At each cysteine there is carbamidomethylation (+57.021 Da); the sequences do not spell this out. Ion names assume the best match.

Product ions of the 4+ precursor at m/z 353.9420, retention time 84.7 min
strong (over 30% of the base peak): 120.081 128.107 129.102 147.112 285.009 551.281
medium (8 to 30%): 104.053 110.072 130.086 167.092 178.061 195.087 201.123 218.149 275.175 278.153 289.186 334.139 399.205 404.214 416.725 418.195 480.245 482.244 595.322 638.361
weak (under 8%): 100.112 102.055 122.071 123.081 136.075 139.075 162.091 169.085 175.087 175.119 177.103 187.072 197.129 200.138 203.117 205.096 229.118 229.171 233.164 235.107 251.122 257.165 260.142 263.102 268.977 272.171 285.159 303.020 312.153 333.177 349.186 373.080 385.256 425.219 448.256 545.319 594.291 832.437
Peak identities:
  147.112 y1 +K
  278.153 y2 +M
  425.219 y3 +F
  482.244 y4 +G
  195.087 b2 +GH
  832.437 b8
  416.725 b8(2+)
  129.102 y1-18
  130.086 y1-17
  260.142 y2-18
  167.092 a2
  312.153 int(PVD)
  104.053 Imm-M
  110.072 Imm-H
  120.081 Imm-F
Likeliest peptide: GHGLRPVDVGFMK (0.99)
Mods: none
Formula: C63H101N19O16S
Monoisotopic mass: 1411.7394 Da
Precursor error: -0.4 ppm
Bonds covered: 6 of 12
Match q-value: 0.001
Neutral mass: 1411.739 Da
Cleavage: one end was not made by the enzyme
Residues the ladder does not order: G1-H2, G3-D8

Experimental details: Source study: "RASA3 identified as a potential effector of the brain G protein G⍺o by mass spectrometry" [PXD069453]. The sample was taken from Mus musculus. Sample details: material: whole brain lysate immunoprecipitate; treatment: anti-Gαo IP, GDP; dose: 100 µM nucleotide; extract: gel plug in-gel tryptic digest. The enzyme used for digestion was trypsin. Acquired on Q Exactive Plus.